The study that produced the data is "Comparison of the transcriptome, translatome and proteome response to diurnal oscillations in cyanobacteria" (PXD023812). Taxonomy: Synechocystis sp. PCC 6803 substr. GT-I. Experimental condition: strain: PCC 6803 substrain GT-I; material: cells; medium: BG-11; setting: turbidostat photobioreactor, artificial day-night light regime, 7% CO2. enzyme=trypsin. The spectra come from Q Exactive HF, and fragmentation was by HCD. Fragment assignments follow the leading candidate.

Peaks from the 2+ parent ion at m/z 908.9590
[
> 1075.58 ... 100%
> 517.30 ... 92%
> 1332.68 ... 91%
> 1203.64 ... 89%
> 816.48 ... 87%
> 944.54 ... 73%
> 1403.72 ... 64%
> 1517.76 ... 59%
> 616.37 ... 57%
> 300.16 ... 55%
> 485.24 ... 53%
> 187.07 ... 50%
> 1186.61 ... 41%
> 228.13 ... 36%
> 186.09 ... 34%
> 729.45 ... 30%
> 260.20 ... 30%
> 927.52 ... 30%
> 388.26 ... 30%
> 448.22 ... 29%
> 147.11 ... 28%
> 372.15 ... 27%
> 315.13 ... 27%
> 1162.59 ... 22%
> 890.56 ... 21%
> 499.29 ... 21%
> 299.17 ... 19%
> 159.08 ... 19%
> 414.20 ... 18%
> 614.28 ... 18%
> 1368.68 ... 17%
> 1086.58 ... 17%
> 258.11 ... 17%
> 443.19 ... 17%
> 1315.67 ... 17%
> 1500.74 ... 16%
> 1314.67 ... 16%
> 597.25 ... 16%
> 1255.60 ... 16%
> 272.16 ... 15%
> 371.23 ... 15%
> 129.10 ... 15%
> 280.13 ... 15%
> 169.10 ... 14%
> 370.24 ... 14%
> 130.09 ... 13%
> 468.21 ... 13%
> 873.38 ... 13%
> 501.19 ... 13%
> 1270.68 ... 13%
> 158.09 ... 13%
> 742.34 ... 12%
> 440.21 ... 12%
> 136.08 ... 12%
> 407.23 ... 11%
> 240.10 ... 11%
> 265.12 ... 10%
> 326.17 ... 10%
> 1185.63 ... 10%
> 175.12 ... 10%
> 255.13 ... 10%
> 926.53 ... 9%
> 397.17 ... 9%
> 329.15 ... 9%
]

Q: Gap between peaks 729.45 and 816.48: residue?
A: Taking the difference yields 87.03, in agreement with serine (S), residue mass 87.03.

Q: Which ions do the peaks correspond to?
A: y1 +K 147.11, y2 +L 260.20, y3 +Q 388.26, y4 +E 517.30, y5 +V 616.37, y6 +L 729.45, y7 +S 816.48, y8 +Q 944.54, y9 +M 1075.58, y10 +Q 1203.64, y11 +E 1332.68, y12 +A 1403.72, y13 +N 1517.76, b2 +DA 187.07, b3 +I 300.16, b4 +N 414.20, b5 +A 485.24, b6 +E 614.28, b7 +Q 742.34, b8 +M 873.38, y1-H2O 129.10, y1-NH3 130.09, y3-H2O 370.24, y3-NH3 371.23, y4-H2O 499.29, y8-H2O 926.53, y8-NH3 927.52, y10-H2O 1185.63, y10-NH3 1186.61, y11-H2O 1314.67, y11-NH3 1315.67, y13-NH3 1500.74, b4-NH3 397.17, b5-NH3 468.21, b6-NH3 597.25, a2 159.08, a3 272.16, NA-CO internal 158.09, NA internal 186.09, IN internal 228.13, EQ-H2O internal 240.10, EQ internal 258.11, AIN internal 299.17, NAE internal 315.13, AEQ internal 329.15, NAEQ internal 443.19

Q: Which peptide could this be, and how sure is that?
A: DAINAEQMQSLVEQLK, probability 99%

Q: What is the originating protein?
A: Septum site-determining protein MinD (minD, Q55900), residues 95 to 110.

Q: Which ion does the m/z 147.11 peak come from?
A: The peak at m/z 147.11 is y1: the last residue (K), charge 1+.